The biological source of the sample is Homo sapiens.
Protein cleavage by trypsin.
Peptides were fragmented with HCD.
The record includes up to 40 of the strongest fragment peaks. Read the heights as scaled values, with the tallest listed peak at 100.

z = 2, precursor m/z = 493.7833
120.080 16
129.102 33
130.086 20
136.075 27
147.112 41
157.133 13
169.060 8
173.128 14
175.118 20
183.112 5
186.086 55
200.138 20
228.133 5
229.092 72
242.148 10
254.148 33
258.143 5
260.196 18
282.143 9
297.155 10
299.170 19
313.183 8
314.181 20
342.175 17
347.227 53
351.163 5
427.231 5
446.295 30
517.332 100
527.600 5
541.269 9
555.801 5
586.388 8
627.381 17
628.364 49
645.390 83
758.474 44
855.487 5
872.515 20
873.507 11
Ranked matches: {"[+43.0058]-ANIQAVSLK": "99%"}
Monoisotopic mass: 985.5556 Da
Precursor error: -3.6 ppm
Explained intensity: 74%
Backbone bonds with an ion: 8 of 8
Measured neutral mass: 985.552 Da
Labelled peaks: {"129.102": "y(1)-H2O", "130.086": "y(1)-NH3", "147.112": "y(1)", "200.138": "NI-CO internal", "228.133": "NI internal", "229.092": "b(2)", "242.148": "IQ internal", "258.143": "AVS internal", "260.196": "y(2)", "299.170": "QAV internal", "313.183": "IQA internal", "314.181": "a(3)", "342.175": "b(3)", "347.227": "y(3)", "427.231": "NIQA internal", "446.295": "y(4)", "517.332": "y(5)", "541.269": "b(5)", "627.381": "y(6)-H2O", "628.364": "y(6)-NH3", "645.390": "y(6)", "758.474": "y(7)", "855.487": "y(8)-NH3", "872.515": "y(8)"}